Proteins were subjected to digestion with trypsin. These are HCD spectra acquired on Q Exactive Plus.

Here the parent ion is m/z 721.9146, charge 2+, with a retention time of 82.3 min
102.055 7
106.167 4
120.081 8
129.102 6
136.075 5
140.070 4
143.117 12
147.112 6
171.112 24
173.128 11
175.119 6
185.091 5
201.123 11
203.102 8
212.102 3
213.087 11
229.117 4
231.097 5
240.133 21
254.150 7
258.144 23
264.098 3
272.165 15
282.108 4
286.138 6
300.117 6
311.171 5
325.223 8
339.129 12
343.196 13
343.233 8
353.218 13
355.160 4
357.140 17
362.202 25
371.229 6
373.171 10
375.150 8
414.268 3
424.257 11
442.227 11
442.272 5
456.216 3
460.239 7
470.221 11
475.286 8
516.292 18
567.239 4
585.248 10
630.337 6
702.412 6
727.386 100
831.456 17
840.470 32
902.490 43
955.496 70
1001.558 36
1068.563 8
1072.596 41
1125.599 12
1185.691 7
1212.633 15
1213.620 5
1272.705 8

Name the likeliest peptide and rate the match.
- VASIAVAENLLSQK (prob. 0.99)

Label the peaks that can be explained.
102.055: imm. E, 129.102: y1-H2O, 143.117: a2, 147.112: y1, 171.112: b2, 240.133: b3-H2O, 258.144: b3, 343.196: internal ASIA, 343.233: a4, 353.218: b4-H2O, 362.202: y3, 371.229: b4, 424.257: b5-H2O, 475.286: y4, 702.412: y6, 831.456: y7, 902.490: y8, 1001.558: y9, 1072.596: y10, 1272.705: y12
Likely co-fragmented peptide: ETSGIDLPNPFPR, 2+, precursor 721.87. Ions: 175.119: y1, 231.097: b2, 375.150: b4, 516.292: y4, 630.337: y5, 727.386: y6, 840.470: y7, 955.496: y8, 1125.599: y10, 1212.633: y11